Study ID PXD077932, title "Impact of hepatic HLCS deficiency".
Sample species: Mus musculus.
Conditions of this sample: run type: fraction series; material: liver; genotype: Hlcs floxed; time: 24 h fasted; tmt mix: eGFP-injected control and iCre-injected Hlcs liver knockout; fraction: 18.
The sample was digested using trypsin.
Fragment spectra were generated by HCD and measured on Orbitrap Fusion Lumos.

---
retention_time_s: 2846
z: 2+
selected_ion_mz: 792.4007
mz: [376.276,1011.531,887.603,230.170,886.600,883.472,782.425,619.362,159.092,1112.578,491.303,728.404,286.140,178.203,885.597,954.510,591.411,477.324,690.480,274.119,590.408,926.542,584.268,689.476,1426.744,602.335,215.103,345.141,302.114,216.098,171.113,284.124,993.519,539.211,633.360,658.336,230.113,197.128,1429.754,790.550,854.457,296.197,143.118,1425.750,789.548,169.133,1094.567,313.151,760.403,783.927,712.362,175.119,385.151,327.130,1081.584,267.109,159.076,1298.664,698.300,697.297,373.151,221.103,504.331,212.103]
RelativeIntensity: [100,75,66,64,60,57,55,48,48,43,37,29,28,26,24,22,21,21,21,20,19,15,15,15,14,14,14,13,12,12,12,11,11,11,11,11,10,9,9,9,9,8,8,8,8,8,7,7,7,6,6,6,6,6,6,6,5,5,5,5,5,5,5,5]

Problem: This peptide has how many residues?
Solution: Number of residues: 12.

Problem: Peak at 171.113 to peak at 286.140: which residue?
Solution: Between the peaks lies a gap of 115.027, matching aspartate (D), for which the residue mass is 115.027.

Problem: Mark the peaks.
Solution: [(376.276, "y1 +K[+229.1629]"), (491.303, "y2 +D"), (619.362, "y3 +Q"), (782.425, "y4 +Y"), (883.472, "y5 +T"), (954.510, "y6 +A"), (1011.531, "y7 +G"), (1112.578, "y8 +T"), (1298.664, "y9 +W"), (171.113, "b2 +VA"), (286.140, "b3 +D"), (602.335, "y3-17"), (993.519, "y7-18"), (1094.567, "y8-18"), (143.118, "a2"), (159.076, "int TG"), (212.103, "int TGA-18"), (230.113, "int TGA"), (274.119, "int DW-28"), (302.114, "int DW"), (373.151, "int ADW"), (159.092, "immonium W"), (230.170, "intact tag")]

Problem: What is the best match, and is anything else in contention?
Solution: VADWTGATYQDK[+229.1629] (prob. 0.99)

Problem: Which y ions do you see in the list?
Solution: y1, y2, y3, y4, y5, y6, y7, y8 and y9.

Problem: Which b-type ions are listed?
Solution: b2 and b3.